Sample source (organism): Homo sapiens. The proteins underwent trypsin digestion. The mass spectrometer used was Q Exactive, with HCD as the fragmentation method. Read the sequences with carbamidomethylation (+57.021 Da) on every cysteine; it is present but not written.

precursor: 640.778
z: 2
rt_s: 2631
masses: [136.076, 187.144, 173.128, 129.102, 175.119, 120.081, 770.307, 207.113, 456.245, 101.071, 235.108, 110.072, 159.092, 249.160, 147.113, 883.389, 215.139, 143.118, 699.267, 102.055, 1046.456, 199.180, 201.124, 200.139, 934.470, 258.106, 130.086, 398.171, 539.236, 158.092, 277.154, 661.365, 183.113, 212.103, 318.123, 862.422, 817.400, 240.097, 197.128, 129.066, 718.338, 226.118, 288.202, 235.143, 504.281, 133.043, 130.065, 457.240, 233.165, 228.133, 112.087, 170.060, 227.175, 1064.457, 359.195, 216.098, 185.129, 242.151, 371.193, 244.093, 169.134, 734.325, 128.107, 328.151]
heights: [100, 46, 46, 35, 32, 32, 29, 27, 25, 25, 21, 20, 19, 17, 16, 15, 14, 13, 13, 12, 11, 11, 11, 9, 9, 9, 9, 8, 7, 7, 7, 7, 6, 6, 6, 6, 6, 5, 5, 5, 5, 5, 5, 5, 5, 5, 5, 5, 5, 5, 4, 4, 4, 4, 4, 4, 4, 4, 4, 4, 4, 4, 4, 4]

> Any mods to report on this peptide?
Negative.

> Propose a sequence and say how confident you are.
1. AYYLACGFCR, 90%

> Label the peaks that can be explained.
- 112.087: immonium R-17
- 120.081: immonium F
- 133.043: immonium C(cam)
- 136.076: immonium Y
- 158.092: y1-17
- 175.119: y1
- 207.113: a2
- 235.108: b2
- 318.123: y2-17
- 398.171: b3
- 539.236: y4
- 699.267: y5
- 770.307: y6
- 883.389: y7
- 1046.456: y8

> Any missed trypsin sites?
None.

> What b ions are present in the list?
b2 and b3.

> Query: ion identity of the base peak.
At m/z 136.076: immonium Y, corresponding to the immonium ion of tyrosine.